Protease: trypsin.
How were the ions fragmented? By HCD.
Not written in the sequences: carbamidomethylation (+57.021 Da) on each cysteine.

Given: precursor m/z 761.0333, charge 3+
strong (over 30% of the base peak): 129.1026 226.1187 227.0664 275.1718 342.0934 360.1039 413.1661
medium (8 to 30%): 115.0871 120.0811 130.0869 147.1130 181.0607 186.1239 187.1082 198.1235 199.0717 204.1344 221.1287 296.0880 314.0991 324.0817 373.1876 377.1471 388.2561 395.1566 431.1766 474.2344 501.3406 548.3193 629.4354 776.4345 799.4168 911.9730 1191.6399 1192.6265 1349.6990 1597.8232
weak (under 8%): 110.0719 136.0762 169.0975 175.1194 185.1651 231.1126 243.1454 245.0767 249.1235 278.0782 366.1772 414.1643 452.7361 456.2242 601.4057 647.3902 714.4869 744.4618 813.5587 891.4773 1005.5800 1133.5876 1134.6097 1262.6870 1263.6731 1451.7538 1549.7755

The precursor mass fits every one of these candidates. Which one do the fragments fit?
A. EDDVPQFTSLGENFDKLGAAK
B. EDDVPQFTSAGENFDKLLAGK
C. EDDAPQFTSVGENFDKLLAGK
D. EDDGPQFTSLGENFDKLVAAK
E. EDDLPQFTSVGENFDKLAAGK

B
Totals of matched b and y ions: 8 for A, 17 for B, 12 for C, 10 for D and 5 for E.

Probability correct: 90%
Peak identities: 342.09 [b3-H2O], 226.12 [int(PQ)], 227.07 [b2-H2O], 360.10 [b3], 129.10 [y1-H2O], 275.17 [y3], 204.13 [y2], 373.19 [int(PQF)], 120.08 [Imm-F], 388.26 [y4], 187.11 [y2-NH3], 629.44 [y6], 221.13 [int(FT-CO)], 1191.64 [y11], 501.34 [y5], 186.12 [y2-H2O], 198.12 [int(PQ-CO)], 377.15 [int(NFD)], 147.11 [y1], 1349.70 [y13], 911.97 [y17²⁺], 799.42 [y15²⁺], 130.09 [y1-NH3], 1597.82 [y15], 474.23 [int(PQFT)], 1262.69 [y12], 1005.58 [y9], 744.46 [y7], 245.08 [b2], 1134.61 [y10], 249.12 [int(FT)], 231.11 [int(FT-H2O)]